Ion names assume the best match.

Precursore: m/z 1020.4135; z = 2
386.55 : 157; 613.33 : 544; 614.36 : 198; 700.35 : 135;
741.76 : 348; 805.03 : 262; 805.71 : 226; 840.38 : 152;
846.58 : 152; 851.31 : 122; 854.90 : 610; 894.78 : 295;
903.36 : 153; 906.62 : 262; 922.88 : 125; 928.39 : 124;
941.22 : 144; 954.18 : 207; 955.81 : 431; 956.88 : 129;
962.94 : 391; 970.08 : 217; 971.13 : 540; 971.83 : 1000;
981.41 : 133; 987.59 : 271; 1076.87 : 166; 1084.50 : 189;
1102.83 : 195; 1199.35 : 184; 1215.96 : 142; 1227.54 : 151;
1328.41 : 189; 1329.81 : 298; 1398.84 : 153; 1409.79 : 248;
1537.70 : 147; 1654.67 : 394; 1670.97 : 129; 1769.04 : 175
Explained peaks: y3+ (386.55) | y6+ (613.33) | y7+ (741.76) | y15-H3PO4++ (805.71) | b8-H3PO4+ or y8+ (840.38) | y16-H2O++ (903.36) | y9+ (955.81) | y9+ M+1 (956.88) | parent-H3PO4++ (971.83) | b9-H3PO4+ (987.59) | y10+ (1102.83) | b12-H3PO4+ (1329.81) | b12-H2O+ (1409.79) | b14-H2O+ (1537.70) | b15+ (1654.67) | b16-H3PO4+ (1670.97) | b16+ (1769.04)
Top hit: GC(cam)DPN(deam)S(ph)PEFDVQAGVNPR
Confidence: 0.99
Other candidates: -
Mods: carbamidomethylation on C2, deamidation on N5 and phosphorylation on S6
Formula: C81H123N24O34PS
Monoisotopic mass: 2038.8092 Da
Neutral mass: 2038.812 Da
Residues the ladder does not order: G1-E8, D10-V11, A13-V15, P17-R18

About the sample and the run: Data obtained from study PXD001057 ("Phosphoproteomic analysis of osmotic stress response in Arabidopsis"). The sample comes from Arabidopsis thaliana. The sample: strain: Columbia-0; genotype: wild type; time: 10 d growth, 5 min treatment; medium: modified Murashige and Skoog liquid medium with 1% sucrose; extract: soluble fraction, phosphopeptides enriched by TiO2; fraction: SCX fraction 5. Measurements were performed with LTQ Orbitrap as the instrument. Low-resolution MS/MS; allow 0.5 m/z on fragment masses.